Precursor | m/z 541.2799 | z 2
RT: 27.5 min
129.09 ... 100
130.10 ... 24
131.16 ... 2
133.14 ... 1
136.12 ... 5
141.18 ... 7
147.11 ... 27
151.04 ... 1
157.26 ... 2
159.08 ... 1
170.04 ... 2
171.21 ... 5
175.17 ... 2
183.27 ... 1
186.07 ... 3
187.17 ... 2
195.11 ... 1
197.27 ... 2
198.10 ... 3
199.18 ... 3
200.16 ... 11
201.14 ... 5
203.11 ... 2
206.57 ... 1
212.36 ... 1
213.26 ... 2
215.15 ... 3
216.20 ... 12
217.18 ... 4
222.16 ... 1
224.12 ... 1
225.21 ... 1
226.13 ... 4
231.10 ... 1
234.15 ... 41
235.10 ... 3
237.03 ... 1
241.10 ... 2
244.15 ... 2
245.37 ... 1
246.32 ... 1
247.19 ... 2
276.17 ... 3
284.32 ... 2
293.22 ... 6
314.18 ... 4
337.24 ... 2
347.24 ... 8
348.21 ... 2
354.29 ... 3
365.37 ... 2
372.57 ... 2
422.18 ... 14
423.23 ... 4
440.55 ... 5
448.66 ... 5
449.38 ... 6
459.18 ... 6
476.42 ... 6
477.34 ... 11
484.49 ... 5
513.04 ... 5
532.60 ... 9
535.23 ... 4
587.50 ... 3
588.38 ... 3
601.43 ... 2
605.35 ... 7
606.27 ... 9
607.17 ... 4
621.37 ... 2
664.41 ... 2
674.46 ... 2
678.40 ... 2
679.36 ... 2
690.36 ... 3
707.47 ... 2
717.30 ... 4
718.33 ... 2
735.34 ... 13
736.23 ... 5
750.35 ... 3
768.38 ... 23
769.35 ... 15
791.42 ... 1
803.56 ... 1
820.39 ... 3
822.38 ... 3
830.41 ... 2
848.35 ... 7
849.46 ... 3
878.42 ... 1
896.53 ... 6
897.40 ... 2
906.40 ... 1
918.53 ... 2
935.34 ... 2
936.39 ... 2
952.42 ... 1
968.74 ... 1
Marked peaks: nothing assigned
Proposed sequence: no reliable match
Observed mass: 1080.545 Da

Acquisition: organism=Flavobacterium sp. 316. Sample conditions: strain: DSM2064 (UW101); treatment: phosphate deplete; dose: 50 µM KH2PO4; medium: Minimal A medium with glucose. The proteins had been digested by trypsin. MS/MS acquired on Orbitrap Fusion ETD. MS2 resolution: low (0.5 m/z tolerance).